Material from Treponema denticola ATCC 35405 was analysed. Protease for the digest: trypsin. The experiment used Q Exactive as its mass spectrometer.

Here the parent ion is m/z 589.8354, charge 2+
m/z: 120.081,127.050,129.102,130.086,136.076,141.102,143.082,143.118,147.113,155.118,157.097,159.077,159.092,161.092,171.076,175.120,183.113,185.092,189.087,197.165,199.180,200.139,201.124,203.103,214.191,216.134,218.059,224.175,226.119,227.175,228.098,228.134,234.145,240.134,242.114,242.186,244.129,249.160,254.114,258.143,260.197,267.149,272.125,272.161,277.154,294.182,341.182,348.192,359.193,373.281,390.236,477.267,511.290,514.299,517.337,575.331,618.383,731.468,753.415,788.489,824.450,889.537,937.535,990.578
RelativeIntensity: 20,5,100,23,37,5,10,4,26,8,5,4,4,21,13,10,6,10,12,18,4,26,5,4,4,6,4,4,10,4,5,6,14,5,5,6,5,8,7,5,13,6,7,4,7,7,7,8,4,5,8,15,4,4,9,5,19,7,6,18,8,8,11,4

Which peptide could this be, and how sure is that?
TSTTGITGSILK (prob. 0.99)

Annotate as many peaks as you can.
{"129.10": "y1-H2O", "130.09": "y1-NH3", "147.11": "y1", "161.09": "a2", "171.08": "b2-H2O", "189.09": "b2", "240.13": "int. GSI-H2O", "242.19": "y2-H2O", "258.14": "int. GSI", "260.20": "y2", "272.13": "b3-H2O", "272.16": "int. TGI", "359.19": "int. ITGS", "373.28": "y3", "517.34": "y5", "618.38": "y6", "731.47": "y7", "788.49": "y8", "889.54": "y9", "990.58": "y10"}

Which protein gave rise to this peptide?
UDP-N-acetylmuramate--L-alanine ligase (murC, Q73NR7), residues 127 to 138.

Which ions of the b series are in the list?
b2.